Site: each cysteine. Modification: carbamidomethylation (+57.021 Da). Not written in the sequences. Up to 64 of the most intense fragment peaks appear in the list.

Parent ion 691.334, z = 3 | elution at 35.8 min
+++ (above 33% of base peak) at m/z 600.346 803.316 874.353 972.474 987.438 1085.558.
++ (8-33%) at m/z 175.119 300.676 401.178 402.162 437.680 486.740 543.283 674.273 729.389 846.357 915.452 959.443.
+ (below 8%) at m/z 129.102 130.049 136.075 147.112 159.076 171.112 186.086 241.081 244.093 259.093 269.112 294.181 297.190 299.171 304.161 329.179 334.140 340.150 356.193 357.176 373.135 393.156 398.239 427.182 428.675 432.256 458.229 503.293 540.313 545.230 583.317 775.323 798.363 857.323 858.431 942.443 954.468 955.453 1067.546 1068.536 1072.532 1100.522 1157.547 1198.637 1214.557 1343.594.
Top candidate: REDGSEEAILGGEEPAKER, probability 99%
Mods: none; Chemical formula: C84H138N26O35; Intensity explained: 91%; Taxon: Homo sapiens; Observed mass: 2070.980 Da; Residues the ladder does not order: R1-D3, G4-S5
What each peak is: 171.112 int(LG), 175.119 y1, 241.081 int(EE-H2O), 244.093 int(GGE), 259.093 int(EE), 297.190 int(PAK), 300.676 y5++, 304.161 y2, 329.179 int(AKE), 356.193 y6-H2O++, 357.176 int(LGGE), 373.135 int(GGEE), 393.156 b7-H2O++, 401.178 b3, 402.162 b7++, 427.182 int(EEPA), 428.675 b8-H2O++, 432.256 y3, 437.680 b8++, 458.229 y8++, 486.740 y9++, 503.293 y4, 543.283 y10++, 545.230 b5, 583.317 y5-NH3, 600.346 y5, 674.273 b6, 729.389 y6, 775.323 a7, 803.316 b7, 846.357 a8, 857.323 b8-NH3, 858.431 y7, 874.353 b8, 915.452 y8, 954.468 y9-H2O, 955.453 y9-NH3, 959.443 a9, 972.474 y9, 987.438 b9, 1067.546 y10-H2O, 1068.536 y10-NH3, 1072.532 a10, 1085.558 y10, 1100.522 b10, 1157.547 b11, 1198.637 y11, 1214.557 b12

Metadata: The material is from Homo sapiens. Sample details: clinical group: histologically normal; time: adult; material: testis; extract: basic reversed-phase peptide fractionation; method: basic reversed-phase fractionation, LTQ Orbitrap Elite; fraction: 10. The protein sample was treated with trypsin for digestion. Tandem mass spectra were obtained by HCD.